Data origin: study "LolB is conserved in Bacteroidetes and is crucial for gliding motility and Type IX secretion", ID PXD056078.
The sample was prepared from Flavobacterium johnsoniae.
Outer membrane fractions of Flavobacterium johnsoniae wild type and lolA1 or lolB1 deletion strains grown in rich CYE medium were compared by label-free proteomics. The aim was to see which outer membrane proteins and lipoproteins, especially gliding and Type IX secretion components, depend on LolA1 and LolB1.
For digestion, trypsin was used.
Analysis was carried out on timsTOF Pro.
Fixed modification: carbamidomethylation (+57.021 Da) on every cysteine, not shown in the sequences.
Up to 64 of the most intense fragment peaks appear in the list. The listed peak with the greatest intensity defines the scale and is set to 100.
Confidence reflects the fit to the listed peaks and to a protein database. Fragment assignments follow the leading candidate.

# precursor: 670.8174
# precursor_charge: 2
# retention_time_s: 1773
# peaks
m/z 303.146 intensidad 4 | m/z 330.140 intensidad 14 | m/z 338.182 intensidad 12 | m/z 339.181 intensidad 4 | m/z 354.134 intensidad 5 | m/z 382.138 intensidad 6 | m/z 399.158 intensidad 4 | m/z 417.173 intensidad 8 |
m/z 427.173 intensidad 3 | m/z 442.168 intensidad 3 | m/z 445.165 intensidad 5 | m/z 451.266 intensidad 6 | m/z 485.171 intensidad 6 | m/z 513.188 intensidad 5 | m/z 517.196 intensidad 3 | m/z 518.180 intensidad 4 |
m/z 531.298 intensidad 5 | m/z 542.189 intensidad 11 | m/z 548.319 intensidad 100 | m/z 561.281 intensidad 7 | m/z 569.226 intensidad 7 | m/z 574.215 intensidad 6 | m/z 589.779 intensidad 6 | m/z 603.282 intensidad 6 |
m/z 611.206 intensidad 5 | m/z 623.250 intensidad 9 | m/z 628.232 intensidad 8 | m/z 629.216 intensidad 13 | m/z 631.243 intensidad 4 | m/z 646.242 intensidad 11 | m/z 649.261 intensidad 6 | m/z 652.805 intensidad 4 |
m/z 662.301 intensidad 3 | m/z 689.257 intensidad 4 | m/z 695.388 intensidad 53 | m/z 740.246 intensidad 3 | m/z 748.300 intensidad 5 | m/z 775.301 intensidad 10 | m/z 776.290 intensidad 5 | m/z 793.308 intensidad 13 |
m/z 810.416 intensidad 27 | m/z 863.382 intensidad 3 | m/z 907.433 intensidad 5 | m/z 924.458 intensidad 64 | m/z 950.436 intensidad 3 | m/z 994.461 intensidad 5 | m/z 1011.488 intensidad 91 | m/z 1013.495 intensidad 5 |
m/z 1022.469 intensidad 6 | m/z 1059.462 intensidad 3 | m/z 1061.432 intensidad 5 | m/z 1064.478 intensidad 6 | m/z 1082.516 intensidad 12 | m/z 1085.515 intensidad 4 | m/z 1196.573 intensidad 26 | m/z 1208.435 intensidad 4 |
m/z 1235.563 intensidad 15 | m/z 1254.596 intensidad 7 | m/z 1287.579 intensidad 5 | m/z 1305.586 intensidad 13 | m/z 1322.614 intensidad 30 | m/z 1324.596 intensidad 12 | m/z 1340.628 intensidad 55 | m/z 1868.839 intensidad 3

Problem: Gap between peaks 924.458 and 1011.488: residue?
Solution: Here the gap is 87.030, a match for serine (S) with its residue mass of 87.032.

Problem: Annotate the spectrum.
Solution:
330.140 → b5
338.182 → y2
399.158 → b6-H2O
417.173 → b6
451.266 → y3
531.298 → y4-NH3
548.319 → y4
589.779 → y11-H2O^2
628.232 → b8-H2O
629.216 → b8-NH3
646.242 → b8
662.301 → p-NH3^2
695.388 → y5
775.301 → b9-H2O
776.290 → b9-NH3
793.308 → b9
810.416 → y6
907.433 → y7-NH3
924.458 → y7
994.461 → y8-NH3
1011.488 → y8
1082.516 → y9
1196.573 → y11
1340.628 → p

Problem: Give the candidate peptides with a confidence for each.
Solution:
1. SGGGASNDFPIYR (prob. 99%)

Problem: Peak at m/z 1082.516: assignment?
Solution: For m/z 1082.516, the assignment is y9: the last 9 residues (ASNDFPIYR), charge 1+.

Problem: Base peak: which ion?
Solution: Ion: y4. m/z: 548.319. Corresponds to the last 4 residues (PIYR), charge 1+.